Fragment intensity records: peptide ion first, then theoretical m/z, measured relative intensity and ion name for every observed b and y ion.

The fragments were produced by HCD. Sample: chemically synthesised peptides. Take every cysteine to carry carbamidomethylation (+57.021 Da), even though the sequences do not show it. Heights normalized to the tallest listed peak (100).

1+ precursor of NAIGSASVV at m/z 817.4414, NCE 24
(703.398; 6.32) <y(8)>, (700.362; 100.00) <b(8)>, (632.361; 64.50) <y(7)>, (601.294; 79.88) <b(7)>, (519.277; 57.96) <y(6)>, (514.262; 75.49) <b(6)>, (462.256; 12.38) <y(5)>, (443.225; 32.25) <b(5)>
(375.224; 4.24) <y(4)>, (356.193; 22.34) <b(4)>, (304.187; 4.58) <y(3)>, (299.171; 46.83) <b(3)>, (217.155; 3.52) <y(2)>, (186.087; 12.04) <b(2)>

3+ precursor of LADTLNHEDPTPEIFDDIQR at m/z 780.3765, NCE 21
(1546.738; 0.39) <b(14)>, (1433.654; 1.37) <b(13)>, (1330.664; 0.32) <y(11)>, (1233.611; 0.41) <y(10)>, (1207.559; 22.51) <b(11)>, (1132.563; 15.44) <y(9)>, (1113.519; 0.66) <y(19)++>, (1106.511; 0.49) <b(10)>
(1083.005; 0.23) <b(19)++>, (1078.000; 2.89) <y(18)++>, (1035.510; 2.23) <y(8)>, (1020.487; 0.90) <y(17)++>, (1018.976; 0.21) <b(18)++>, (1009.458; 5.84) <b(9)>, (969.963; 0.66) <y(16)++>, (962.434; 0.17) <b(17)++>
(913.421; 0.94) <y(15)++>, (906.468; 6.68) <y(7)>, (904.921; 0.39) <b(16)++>, (894.432; 0.72) <b(8)>, (856.400; 0.40) <y(14)++>, (847.407; 1.10) <b(15)++>, (793.384; 17.20) <y(6)>, (773.873; 6.17) <b(14)++>
(765.389; 1.58) <b(7)>, (723.349; 0.43) <y(12)++>, (717.331; 10.53) <b(13)++>, (665.836; 4.86) <y(11)++>, (652.810; 0.81) <b(12)++>, (646.315; 7.10) <y(5)>, (628.330; 0.22) <b(6)>, (617.309; 0.71) <y(10)++>
(604.283; 14.10) <b(11)++>, (566.785; 100.00) <y(9)++>, (553.759; 2.89) <b(10)++>, (531.289; 2.80) <y(4)>, (514.287; 0.62) <b(5)>, (505.233; 1.66) <b(9)++>, (453.738; 1.88) <y(7)++>, (416.262; 1.52) <y(3)>
(401.203; 0.98) <b(4)>, (397.196; 1.03) <y(6)++>, (383.198; 0.19) <b(7)++>, (303.178; 1.23) <y(2)>, (300.155; 1.37) <b(3)>, (185.128; 3.00) <b(2)>, (175.119; 1.46) <y(1)>

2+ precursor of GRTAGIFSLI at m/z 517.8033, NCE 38
(903.505; 16.91) <b(9)>, (790.421; 100.00) <b(8)>, (703.389; 52.00) <b(7)>, (556.320; 99.76) <b(6)>, (443.236; 34.16) <b(5)>, (395.714; 6.42) <b(8)++>, (386.215; 2.97) <b(4)>, (245.186; 24.89) <y(2)>
(214.130; 5.08) <b(2)>, (132.102; 42.85) <y(1)>

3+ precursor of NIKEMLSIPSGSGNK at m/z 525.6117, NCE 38
(816.428; 10.79) <b(7)>, (729.396; 7.63) <b(6)>, (657.840; 4.97) <b(13)++>, (646.315; 100.00) <y(7)>, (616.312; 10.95) <b(5)>, (610.303; 7.39) <y(12)++>, (549.263; 53.42) <y(6)>, (485.272; 10.41) <b(4)>
(462.231; 21.09) <y(5)>, (405.209; 11.18) <y(4)>, (323.661; 50.78) <y(7)++>, (318.177; 7.14) <y(3)>, (261.156; 9.89) <y(2)>, (228.134; 12.52) <b(2)>, (147.113; 29.37) <y(1)>, (131.081; 4.15) <y(2)++>

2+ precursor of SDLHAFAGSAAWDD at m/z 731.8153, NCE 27
(1214.559; 8.69) <b(12)>, (1028.480; 100.00) <b(11)>, (957.442; 28.27) <b(10)>, (886.405; 12.68) <b(9)>, (799.373; 9.39) <b(8)>, (742.352; 17.20) <b(7)>, (671.315; 18.49) <b(6)>, (665.297; 6.92) <b(13)++>
(607.783; 7.97) <b(12)++>, (524.246; 17.25) <b(5)>, (514.743; 10.08) <b(11)++>, (479.225; 10.36) <b(10)++>, (453.209; 7.07) <b(4)>, (435.151; 21.59) <y(3)>, (249.072; 26.51) <y(2)>, (134.045; 9.20) <y(1)>

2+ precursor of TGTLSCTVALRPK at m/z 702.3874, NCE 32
(1302.720; 1.45) <y(12)>, (1245.698; 2.68) <y(11)>, (1160.609; 10.08) <b(11)>, (1144.651; 15.95) <y(10)>, (1031.567; 100.00) <y(9)>, (944.535; 48.95) <y(8)>, (891.424; 0.92) <b(9)>, (820.387; 0.96) <b(8)>
(784.504; 41.41) <y(7)>, (683.456; 28.69) <y(6)>, (651.864; 5.10) <y(12)++>, (629.335; 0.80) <b(12)++>, (623.353; 10.24) <y(11)++>, (620.271; 1.31) <b(6)>, (584.388; 44.51) <y(5)>, (580.808; 1.40) <b(11)++>
(572.829; 13.93) <y(10)++>, (516.287; 10.10) <y(9)++>, (513.351; 18.25) <y(4)>, (472.771; 3.34) <y(8)++>, (460.240; 5.13) <b(5)>, (400.267; 21.02) <y(3)>, (373.208; 4.83) <b(4)>, (260.124; 48.39) <b(3)>
(244.166; 17.65) <y(2)>, (159.076; 11.19) <b(2)>, (147.113; 2.24) <y(1)>

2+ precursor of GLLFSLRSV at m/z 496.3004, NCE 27
(874.515; 0.93) <b(8)>, (821.488; 33.40) <y(7)>, (787.482; 3.68) <b(7)>, (708.404; 100.00) <y(6)>, (561.336; 67.43) <y(5)>, (518.297; 0.91) <b(5)>, (474.303; 10.64) <y(4)>, (467.790; 0.33) <y(8)++>
(437.761; 0.34) <b(8)++>, (431.265; 1.90) <b(4)>, (411.248; 8.01) <y(7)++>, (361.219; 4.98) <y(3)>, (354.706; 3.40) <y(6)++>, (284.197; 26.03) <b(3)>, (281.171; 0.28) <y(5)++>, (205.118; 3.08) <y(2)>
(171.113; 19.85) <b(2)>, (118.086; 0.63) <y(1)>

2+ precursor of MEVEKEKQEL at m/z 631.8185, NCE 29
(1131.589; 10.51) <y(9)>, (1002.547; 42.80) <y(8)>, (903.478; 32.08) <y(7)>, (874.434; 11.43) <b(7)>, (774.436; 24.79) <y(6)>, (746.339; 11.98) <b(6)>, (646.341; 14.47) <y(5)>, (617.296; 3.43) <b(5)>
(566.271; 56.79) <b(9)++>, (517.298; 13.16) <y(4)>, (501.777; 48.39) <y(8)++>, (489.201; 11.71) <b(4)>, (452.243; 3.40) <y(7)++>, (437.721; 0.68) <b(7)++>, (389.203; 6.40) <y(3)>, (387.721; 2.31) <y(6)++>
(360.159; 20.76) <b(3)>, (261.145; 6.59) <y(2)>, (261.090; 100.00) <b(2)>, (132.102; 5.43) <y(1)>